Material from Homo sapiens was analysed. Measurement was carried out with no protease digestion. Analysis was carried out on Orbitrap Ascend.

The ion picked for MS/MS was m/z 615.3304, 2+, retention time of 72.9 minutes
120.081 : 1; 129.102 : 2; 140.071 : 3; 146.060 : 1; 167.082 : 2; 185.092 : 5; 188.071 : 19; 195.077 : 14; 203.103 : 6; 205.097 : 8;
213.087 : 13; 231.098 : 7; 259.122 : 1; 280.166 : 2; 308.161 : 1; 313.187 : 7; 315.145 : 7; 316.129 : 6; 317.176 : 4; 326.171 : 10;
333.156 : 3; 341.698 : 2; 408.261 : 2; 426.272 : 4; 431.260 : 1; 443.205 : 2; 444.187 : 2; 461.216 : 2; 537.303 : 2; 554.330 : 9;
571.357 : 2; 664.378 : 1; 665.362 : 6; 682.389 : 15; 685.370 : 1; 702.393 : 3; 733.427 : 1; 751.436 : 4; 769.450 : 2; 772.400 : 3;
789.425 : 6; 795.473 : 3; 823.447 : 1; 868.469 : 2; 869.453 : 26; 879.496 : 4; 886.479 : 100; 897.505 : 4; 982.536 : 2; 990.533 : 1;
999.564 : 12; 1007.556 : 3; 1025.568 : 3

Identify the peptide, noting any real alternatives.
ETLPSKIQQW
How sure: 0.99
Other possibilities: none

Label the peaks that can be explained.
y(1) +W	205.097
y(2) +Q	333.156
y(3) +Q	461.216
y(5) +KI	702.393
y(6) +S	789.425
y(7) +P	886.479
y(8) +L	999.564
b(2) +ET	231.098
b(7)	769.450
b(8) +Q	897.505
b(9) +Q	1025.568
y(2)-H2O	315.145
y(2)-NH3	316.129
y(3)-H2O	443.205
y(3)-NH3	444.187
y(5)-NH3	685.370
y(6)-NH3	772.400
y(7)-H2O	868.469
y(7)-NH3	869.453
y(8)-NH3	982.536
b(2)-H2O	213.087
b(3)-H2O	326.171
b(7)-H2O	751.436
b(8)-H2O	879.496
b(9)-H2O	1007.556
a(2)	203.103
internal PS-H2O	167.082
internal PS	185.092
internal PSK	313.187
internal LPSK	426.272
internal PSKIQ	554.330
internal PSKIQQ	682.389

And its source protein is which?
Carboxylesterase 3 (CES3, Q6UWW8), residues 549 to 558.

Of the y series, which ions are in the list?
y1, y2, y3, y5, y6, y7 and y8.

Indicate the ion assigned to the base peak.
At m/z 886.479 the ion is y(7), which denotes the last 7 residues (PSKIQQW), charge 1+.

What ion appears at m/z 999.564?
That peak, m/z 999.564, is y(8): the last 8 residues (LPSKIQQW), charge 1+.